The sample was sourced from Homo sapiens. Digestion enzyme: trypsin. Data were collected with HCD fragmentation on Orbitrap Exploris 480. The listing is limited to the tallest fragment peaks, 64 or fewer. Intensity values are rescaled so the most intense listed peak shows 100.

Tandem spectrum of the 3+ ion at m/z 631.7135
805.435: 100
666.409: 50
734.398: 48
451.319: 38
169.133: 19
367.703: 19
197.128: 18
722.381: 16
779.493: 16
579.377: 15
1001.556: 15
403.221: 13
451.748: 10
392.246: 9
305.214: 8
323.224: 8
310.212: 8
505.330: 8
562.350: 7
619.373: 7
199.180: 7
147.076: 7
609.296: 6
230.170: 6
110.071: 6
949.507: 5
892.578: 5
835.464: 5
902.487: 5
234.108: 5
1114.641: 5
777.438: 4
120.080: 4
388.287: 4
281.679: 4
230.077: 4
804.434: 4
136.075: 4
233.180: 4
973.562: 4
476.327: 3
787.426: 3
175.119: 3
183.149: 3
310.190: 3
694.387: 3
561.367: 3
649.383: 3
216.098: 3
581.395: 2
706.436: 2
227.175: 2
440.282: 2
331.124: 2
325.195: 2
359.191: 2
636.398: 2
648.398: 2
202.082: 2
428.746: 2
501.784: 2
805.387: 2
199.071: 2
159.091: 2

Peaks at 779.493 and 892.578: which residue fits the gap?
The peaks are 113.085 apart, matching leucine or isoleucine (L/I) with residue mass 113.084.

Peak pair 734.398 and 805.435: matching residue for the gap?
The distance between the peaks is 71.037, which fits the residue mass of alanine (A), 71.037.

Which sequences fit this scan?
[TMTpro]-SINDAPVLISQK[TMTpro] [0.99]

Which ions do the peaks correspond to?
internal PV-28 169.133, internal PV 197.128, internal LI-28 199.180, internal ND-28 202.082, internal SQ 216.098, internal LI 227.175, internal ND 230.077, y(2)-17^2 281.679, intact tag 305.214, internal PVL 310.212, y(3)-17^2 325.195, b(1) 392.246, y(1) 451.319, b(2) 505.330, y(2)-18 561.367, y(2)-17 562.350, y(2) 579.377, b(3) 619.373, y(3)-18 648.398, y(3)-17 649.383, y(3) 666.409, b(4) 734.398, a(5) 777.438, y(4) 779.493, b(5)-18 787.426, b(5) 805.435, y(5) 892.578, b(6) 902.487, a(7) 973.562, b(7) 1001.556, b(8) 1114.641